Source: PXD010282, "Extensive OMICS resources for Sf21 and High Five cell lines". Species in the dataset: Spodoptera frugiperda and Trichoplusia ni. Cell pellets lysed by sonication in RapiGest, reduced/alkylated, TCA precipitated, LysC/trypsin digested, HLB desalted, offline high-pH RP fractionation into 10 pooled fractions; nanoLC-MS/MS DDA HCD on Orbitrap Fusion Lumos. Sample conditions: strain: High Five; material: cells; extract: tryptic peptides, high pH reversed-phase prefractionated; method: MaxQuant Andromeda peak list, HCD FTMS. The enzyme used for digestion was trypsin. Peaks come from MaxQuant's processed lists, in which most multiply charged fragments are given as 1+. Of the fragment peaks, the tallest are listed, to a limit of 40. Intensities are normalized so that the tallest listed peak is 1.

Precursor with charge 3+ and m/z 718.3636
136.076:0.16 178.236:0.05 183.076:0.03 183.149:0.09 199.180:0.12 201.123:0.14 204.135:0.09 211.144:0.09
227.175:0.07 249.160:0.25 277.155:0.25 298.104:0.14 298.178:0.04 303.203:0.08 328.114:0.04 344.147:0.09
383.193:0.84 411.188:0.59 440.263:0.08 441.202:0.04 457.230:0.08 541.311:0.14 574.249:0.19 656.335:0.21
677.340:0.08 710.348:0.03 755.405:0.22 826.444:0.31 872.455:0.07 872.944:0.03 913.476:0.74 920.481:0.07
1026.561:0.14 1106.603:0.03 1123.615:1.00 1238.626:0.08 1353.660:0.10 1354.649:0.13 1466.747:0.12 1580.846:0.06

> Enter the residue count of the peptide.
20 residues.

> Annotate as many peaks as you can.
204.14 -> y2+ +GK; 303.20 -> y3+ +V; 440.26 -> y4+ +H; 541.31 -> y5+ +T; 656.34 -> y6+ +D; 755.41 -> y7+ +V; 826.44 -> y8+ +A; 913.48 -> y9+ +S; 1026.56 -> y10+ +L; 1123.62 -> y11+ +P; 1238.63 -> y12+ +D; 1353.66 -> y13+ +D; 677.34 -> y13++; 1466.75 -> y14+ +L; 183.08 -> b2+ +[-17.0265]-QA; 298.10 -> b3+ +D; 411.19 -> b4+ +I; 574.25 -> b5+ +Y; 383.19 -> a4+; 183.15 -> internal PL-CO; 199.18 -> internal LL-CO; 201.12 -> internal LS; 211.14 -> internal PL; 227.18 -> internal LL; 249.16 -> internal IY-CO; 277.16 -> internal IY; 298.18 -> internal PLS; 328.11 -> internal DDP; 344.15 -> internal LDD; 457.23 -> internal LLDD; 136.08 -> imm(Y)

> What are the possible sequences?
#1 [-17.0265]-QADIYLLDDPLSAVDTHVGK [99%]